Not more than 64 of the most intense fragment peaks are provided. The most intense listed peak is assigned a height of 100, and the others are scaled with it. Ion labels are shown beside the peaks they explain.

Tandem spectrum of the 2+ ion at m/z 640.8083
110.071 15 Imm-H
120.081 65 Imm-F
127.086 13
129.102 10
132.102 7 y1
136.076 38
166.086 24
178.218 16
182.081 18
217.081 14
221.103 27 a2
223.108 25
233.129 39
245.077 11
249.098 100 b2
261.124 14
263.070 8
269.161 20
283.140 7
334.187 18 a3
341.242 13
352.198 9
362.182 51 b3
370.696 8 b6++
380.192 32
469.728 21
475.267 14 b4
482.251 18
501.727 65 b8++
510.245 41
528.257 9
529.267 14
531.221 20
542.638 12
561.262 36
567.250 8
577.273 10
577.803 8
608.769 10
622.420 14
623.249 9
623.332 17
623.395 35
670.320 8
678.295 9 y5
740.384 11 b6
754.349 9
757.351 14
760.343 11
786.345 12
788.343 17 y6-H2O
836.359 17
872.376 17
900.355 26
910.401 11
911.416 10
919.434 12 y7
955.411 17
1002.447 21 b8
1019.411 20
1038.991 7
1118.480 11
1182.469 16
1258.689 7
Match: (pyro)-QHILQHM(ox)DFL
Conf.: almost certain
Other candidates: none
Mods: cyclisation to pyroglutamate on the N-terminus and oxidation on M7 | Theoretical neutral mass: 1279.6019 Da | Precursor mass error: +0.1 ppm | Matched intensity: 35% | Bonds covered: 7 of 9 | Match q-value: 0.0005 | Taxon: Homo sapiens | Order not shown by the fragments: Q1-H2, M7-D8

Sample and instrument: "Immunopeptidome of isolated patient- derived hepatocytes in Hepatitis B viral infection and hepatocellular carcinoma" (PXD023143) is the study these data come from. Organism of origin: Homo sapiens. Recorded for this sample: extract: HLA-I bound peptides (immunoprecipitation). Take into account that no protease digestion was applied to these peptides. Mass spectrometer Orbitrap Fusion Lumos, fragmentation HCD.